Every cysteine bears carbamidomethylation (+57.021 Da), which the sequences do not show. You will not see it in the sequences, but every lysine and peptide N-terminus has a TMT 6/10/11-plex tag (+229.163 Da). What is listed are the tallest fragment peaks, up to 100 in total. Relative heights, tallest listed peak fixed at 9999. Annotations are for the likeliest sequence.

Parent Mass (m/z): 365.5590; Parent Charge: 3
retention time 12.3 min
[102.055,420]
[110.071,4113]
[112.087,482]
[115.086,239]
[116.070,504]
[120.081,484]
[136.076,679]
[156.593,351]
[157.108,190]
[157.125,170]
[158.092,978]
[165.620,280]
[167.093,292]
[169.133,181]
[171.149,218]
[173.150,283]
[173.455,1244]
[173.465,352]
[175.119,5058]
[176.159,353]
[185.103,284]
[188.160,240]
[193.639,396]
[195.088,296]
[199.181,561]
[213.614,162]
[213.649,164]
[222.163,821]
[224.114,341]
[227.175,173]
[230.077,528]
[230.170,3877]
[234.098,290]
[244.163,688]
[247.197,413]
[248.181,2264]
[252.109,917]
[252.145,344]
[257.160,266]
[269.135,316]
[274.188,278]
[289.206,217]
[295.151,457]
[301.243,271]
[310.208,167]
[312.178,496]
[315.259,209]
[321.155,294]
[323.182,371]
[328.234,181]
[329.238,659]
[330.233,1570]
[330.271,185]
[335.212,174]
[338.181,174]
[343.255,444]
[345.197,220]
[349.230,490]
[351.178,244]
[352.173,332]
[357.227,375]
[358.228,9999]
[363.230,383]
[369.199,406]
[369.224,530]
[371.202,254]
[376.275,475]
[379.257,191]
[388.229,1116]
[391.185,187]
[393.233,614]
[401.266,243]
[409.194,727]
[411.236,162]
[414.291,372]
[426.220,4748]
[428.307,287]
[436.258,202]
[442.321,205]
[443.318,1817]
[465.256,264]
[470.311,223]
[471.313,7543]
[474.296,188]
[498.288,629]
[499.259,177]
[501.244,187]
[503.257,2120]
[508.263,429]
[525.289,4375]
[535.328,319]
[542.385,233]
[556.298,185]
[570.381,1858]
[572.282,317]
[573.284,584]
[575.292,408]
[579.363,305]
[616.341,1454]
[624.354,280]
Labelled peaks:
y1 +R	175.12
y2 +H	312.18
y2^2+	156.59
y3 +G	369.20
y3^2+	185.10
y4 +G	426.22
y4^2+	213.61
y5 +V	525.29
y6 +V	624.35
y7^2+ +I	369.22
b1 +Q	358.23
b2 +I	471.31
b3 +V	570.38
y1-18	157.11
y1-17	158.09
y2-17	295.15
y3-17	352.17
y4-17	409.19
y5-17	508.26
a1	330.23
a2	443.32
a3	542.39
int. GH-28	167.09
int. GH	195.09
int. GGH	252.11
int. VGGH	351.18
H immonium	110.07
R-17 immonium	112.09
cleaved tag	230.17
First choice: QIVVGGHR [almost certain, 99%]
Precursor mass error: -0.7 ppm | Intensity explained: 64% | Residues whose order the peaks leave open: none

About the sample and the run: Sampled organism(s): Homo sapiens. Sample conditions: material: sperm from semen; clinical group: normal. Digested with trypsin. Instrument: Orbitrap Fusion (fragmentation by HCD).